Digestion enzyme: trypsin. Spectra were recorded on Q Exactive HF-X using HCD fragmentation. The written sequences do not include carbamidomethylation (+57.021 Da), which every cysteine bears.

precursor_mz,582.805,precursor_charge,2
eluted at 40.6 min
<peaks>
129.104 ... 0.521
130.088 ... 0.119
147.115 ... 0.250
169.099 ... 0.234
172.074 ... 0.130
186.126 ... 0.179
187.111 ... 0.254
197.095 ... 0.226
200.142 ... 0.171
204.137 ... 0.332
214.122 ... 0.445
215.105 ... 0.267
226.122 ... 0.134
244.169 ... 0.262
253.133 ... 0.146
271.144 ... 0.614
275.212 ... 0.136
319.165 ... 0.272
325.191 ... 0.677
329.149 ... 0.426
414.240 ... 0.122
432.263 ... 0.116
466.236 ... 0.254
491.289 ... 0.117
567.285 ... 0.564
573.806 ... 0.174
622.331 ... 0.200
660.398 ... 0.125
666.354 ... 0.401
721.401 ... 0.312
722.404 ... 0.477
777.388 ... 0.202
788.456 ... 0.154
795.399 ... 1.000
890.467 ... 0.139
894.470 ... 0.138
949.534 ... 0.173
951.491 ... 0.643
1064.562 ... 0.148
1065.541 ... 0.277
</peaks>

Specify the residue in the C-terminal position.
Lysine, i.e. K.

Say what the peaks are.
147.115 -> y1 +K | 204.137 -> y2 +G | 319.165 -> y3 +D | 466.236 -> y4 +F | 567.285 -> y5 +T | 666.354 -> y6 +V | 795.399 -> y7 +E | 894.470 -> y8 +V | 951.491 -> y9 +G | 1065.541 -> y10 +N | 214.122 -> b2 +VN | 271.144 -> b3 +G | 129.104 -> y1-H2O | 130.088 -> y1-NH3 | 187.111 -> y2-NH3 | 777.388 -> y7-H2O | 197.095 -> b2-NH3 | 253.133 -> b3-H2O | 186.126 -> a2 | 573.806 -> parent-H2O(2+) | 172.074 -> int. NG

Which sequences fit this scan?
* VNGVEVTFDGK - 99%

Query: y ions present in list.
y1, y2, y3, y4, y5, y6, y7, y8, y9 and y10.

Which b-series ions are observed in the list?
b2 and b3.